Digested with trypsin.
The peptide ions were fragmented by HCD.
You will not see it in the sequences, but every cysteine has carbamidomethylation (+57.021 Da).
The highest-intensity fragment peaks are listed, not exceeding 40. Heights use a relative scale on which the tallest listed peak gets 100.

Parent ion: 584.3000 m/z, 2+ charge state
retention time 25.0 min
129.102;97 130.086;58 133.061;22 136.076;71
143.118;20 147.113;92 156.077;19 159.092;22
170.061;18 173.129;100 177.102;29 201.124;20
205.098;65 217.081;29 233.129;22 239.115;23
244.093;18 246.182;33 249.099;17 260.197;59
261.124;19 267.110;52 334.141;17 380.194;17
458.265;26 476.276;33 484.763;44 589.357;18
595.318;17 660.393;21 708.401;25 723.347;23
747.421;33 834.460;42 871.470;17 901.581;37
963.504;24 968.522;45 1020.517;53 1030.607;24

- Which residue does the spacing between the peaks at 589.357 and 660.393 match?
  Observed 71.036, residue mass 71.037, matched to alanine (A).

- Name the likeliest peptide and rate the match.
  FGESSAITDIK 0.99

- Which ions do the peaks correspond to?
  y1+ 147.11 | y2+ 260.20 | y4+ 476.28 | y5+ 589.36 | y6+ 660.39 | y7+ 747.42 | y8+ 834.46 | y9+ 963.50 | y10+ 1020.52 | b2+ 205.10 | b3+ 334.14 | y1-H2O+ 129.10 | y1-NH3+ 130.09 | y4-H2O+ 458.27 | a2+ 177.10 | internal-ES 217.08
Further peaks fit a co-eluting peptide: SIPYIHPDVK/2 at m/z 584.82, with b2+ 201.12 | y2+ 246.18 | y5+ 595.32 | y6+ 708.40 | y7+ 871.47 | y8+ 968.52